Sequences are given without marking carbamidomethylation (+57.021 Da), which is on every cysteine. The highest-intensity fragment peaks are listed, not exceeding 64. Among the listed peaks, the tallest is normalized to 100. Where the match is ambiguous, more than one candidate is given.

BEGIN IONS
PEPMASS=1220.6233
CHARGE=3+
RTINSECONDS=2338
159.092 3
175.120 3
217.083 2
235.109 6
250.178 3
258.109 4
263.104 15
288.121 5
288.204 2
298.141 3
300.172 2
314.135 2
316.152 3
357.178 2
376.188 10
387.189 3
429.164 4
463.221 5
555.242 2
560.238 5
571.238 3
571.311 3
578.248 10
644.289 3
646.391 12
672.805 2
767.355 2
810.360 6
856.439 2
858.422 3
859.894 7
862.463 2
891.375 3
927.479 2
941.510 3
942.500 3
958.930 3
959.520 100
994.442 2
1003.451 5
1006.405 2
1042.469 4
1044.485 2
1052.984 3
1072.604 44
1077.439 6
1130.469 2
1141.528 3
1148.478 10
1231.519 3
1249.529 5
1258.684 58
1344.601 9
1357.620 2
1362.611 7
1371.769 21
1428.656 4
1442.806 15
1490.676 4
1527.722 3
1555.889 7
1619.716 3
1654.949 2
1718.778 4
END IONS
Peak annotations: 159.092 imm. W; 175.120 y1+; 217.083 int. DT; 235.109 a2+; 258.109 int. QE; 263.104 b2+; 288.121 int. TDA; 288.204 y2+; 298.141 int. LSD-H2O; 300.172 int. LW; 314.135 int. PDT; 316.152 int. LSD; 357.178 int. QEV; 376.188 b3+; 387.189 int. VSEA; 429.164 int. DPDT; 463.221 b4+; 560.238 b5-H2O+; 571.238 int. PDTDAA; 578.248 b5+; 646.391 y6+; 862.463 y8+; 891.375 b8+; 941.510 y9-H2O+; 942.500 y9-NH3+; 959.520 y9+; 1006.405 b9+; 1072.604 y10+; 1077.439 b10+; 1130.469 b11-H2O+; 1148.478 b11+; 1231.519 b12-H2O+; 1249.529 b12+; 1258.684 y11+; 1344.601 b13-H2O+; 1362.611 b13+; 1371.769 y12+; 1442.806 y13+; 1490.676 b14+; 1555.889 y14+; 1619.716 b15+; 1654.949 y15+; 1718.778 b16+
Leading candidate: DFLSDPDTDAATIQEVSEAVLALWLPTDSATVLR (99%)
Calculated mass: 3658.8254 Da
Share of listed intensity explained: 86%
Bonds covered: 24 of 33
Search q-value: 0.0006
Measured neutral mass: 3658.848 Da
Order not shown by the fragments: D1-F2, P6-T8, S17-A19, T27-D28, S29-V32

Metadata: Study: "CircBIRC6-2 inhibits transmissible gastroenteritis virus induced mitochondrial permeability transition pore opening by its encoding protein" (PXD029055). organism=Sus scrofa domesticus. Porcine IPEC-J2 cells overexpressing Flag-tagged BIRC6-236aa were infected with the virus. Lysates were immunoprecipitated with anti-Flag or control IgG in two replicates to identify interacting proteins, and one run analysed BIRC6-236aa peptides. Conditions of this sample: strain: IPEC-J2; material: cells; genotype: overexpression of Flag-BIRC6-236aa; treatment: TGEV infection; dose: 1 MOI; time: 12 h after infection; extract: IgG control immunoprecipitate. Proteins were digested with trypsin. Spectra were recorded on Orbitrap Fusion Lumos using HCD fragmentation.